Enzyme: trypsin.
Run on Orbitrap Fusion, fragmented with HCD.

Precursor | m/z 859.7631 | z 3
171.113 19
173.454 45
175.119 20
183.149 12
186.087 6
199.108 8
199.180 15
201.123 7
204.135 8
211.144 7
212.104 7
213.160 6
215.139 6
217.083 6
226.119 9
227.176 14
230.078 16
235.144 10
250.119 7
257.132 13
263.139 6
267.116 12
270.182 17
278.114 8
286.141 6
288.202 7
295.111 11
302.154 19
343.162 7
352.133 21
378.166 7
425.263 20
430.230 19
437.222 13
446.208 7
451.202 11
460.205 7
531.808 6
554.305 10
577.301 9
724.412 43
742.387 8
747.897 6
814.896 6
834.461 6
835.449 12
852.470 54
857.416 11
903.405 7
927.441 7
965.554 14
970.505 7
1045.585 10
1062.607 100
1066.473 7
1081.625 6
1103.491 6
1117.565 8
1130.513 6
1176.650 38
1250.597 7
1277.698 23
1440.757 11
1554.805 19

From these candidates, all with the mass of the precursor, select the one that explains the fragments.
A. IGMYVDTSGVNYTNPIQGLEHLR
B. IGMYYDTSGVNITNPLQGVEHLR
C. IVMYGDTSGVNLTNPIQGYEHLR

Pick A, IGMYVDTSGVNYTNPIQGLEHLR. Matched b and y ions: 15 for A, 6 for B and 9 for C.

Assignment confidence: 0.99
Peak labels: 175.119 = y(1) +R; 288.202 = y(2) +L; 425.263 = y(3) +H; 554.305 = y(4) +E; 724.412 = y(6) +GL; 852.470 = y(7) +Q; 965.554 = y(8) +I; 1062.607 = y(9) +P; 531.808 = y(9)++; 1176.650 = y(10) +N; 1277.698 = y(11) +T; 1440.757 = y(12) +Y; 1554.805 = y(13) +N; 171.113 = b(2) +IG; 302.154 = b(3) +M; 834.461 = y(7)-H2O; 835.449 = y(7)-NH3; 1045.585 = y(9)-NH3; 183.149 = int(PI-CO); 186.087 = int(QG); 211.144 = int(PI); 212.104 = int(NP); 217.083 = int(DT); 235.144 = int(YV-CO); 250.119 = int(NY-CO); 263.139 = int(YV); 267.116 = int(MY-CO); 278.114 = int(NY); 295.111 = int(MY); 352.133 = int(GMY); 378.166 = int(YVD); 451.202 = int(GMYV)